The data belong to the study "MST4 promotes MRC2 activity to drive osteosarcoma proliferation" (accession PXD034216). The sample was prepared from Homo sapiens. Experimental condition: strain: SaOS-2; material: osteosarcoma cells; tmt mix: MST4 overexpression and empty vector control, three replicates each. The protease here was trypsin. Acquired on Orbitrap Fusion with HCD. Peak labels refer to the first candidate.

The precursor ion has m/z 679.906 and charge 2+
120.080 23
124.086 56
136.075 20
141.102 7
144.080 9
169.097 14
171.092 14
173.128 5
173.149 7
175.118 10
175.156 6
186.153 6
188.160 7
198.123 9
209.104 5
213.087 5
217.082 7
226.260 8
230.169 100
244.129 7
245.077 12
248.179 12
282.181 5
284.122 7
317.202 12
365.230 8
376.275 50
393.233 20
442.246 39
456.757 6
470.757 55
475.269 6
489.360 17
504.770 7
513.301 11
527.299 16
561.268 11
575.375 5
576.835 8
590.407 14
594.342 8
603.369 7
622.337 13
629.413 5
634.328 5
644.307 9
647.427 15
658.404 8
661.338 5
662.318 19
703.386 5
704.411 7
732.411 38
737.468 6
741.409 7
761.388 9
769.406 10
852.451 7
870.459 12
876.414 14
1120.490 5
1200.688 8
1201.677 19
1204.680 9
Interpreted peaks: immonium F = 120.080, intact tag = 230.169, b1 = 317.202, y1 = 376.275, b3 = 475.269, y2 = 489.360, y7-NH3^2 = 513.301, y3 = 590.407, a4 = 594.342, b4 = 622.337, y4 = 737.468, a5 = 741.409, b5 = 769.406, b6-H2O = 852.451, b6 = 870.459
Putative peptide: [TMT6plex]-STGFFTIK[TMT6plex], 99%
Elemental formula: C59[13C]8H105N11[15N]2O16 | Monoisotopic mass: 1357.8011 Da | Matched intensity: 33% | Bonds covered: 6 of 7 | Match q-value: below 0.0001 | Protein match: Fanconi anemia group B protein (FANCB, Q8NB91) | Order not shown by the fragments: T2-G3